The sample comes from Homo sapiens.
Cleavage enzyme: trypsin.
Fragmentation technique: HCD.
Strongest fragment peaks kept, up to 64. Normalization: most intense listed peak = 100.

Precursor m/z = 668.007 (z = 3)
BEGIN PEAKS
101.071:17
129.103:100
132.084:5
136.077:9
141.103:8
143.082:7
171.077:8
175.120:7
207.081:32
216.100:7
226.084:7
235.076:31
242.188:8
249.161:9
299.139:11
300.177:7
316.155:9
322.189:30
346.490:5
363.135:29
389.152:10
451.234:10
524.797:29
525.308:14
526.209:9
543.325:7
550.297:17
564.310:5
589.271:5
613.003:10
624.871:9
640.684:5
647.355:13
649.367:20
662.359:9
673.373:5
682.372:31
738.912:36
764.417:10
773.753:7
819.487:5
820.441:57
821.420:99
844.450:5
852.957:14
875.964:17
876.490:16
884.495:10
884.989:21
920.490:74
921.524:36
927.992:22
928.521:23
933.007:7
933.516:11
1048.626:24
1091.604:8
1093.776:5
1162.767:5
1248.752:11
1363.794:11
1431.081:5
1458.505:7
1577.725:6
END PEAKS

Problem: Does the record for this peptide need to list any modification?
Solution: Yes, the peptide bears oxidation on M1.

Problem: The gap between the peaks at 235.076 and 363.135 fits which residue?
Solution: Gap of 128.059 observed, consistent with residue mass 128.059 for glutamine (Q).

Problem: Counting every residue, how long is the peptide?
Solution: It has 17 residues.

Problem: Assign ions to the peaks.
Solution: 175.120 y1 +R, 322.189 y2 +F, 451.234 y3 +E, 550.297 y4 +V, 649.367 y5 +V, 821.420 y7 +GD, 920.490 y8 +V, 524.797 y9(2+) +K, 682.372 y12(2+) +DSL, 738.912 y13(2+) +L, 820.441 y14(2+) +Y, 927.992 y16(2+) +SQ, 235.076 b2 +M[Oxidation]S, 363.135 b3 +Q, 875.964 y15-NH3(2+), 171.077 b2-CH4SO, 299.139 b3-CH4SO, 207.081 a2, 216.100 internal-SQ, 242.188 internal-LK, 101.071 Q immonium, 136.077 Y immonium

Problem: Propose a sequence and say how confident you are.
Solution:
- M[Oxidation]SQYLDSLKVGDVVEFR (confidence 0.99)

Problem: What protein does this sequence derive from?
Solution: NADH-cytochrome b5 reductase 1 (CYB5R1, Q9UHQ9), residues 131 to 147.

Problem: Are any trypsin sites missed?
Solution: 1: after K9.

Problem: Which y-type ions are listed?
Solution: y1, y2, y3, y4, y5, y7, y8, y9, y12, y13, y14 and y16.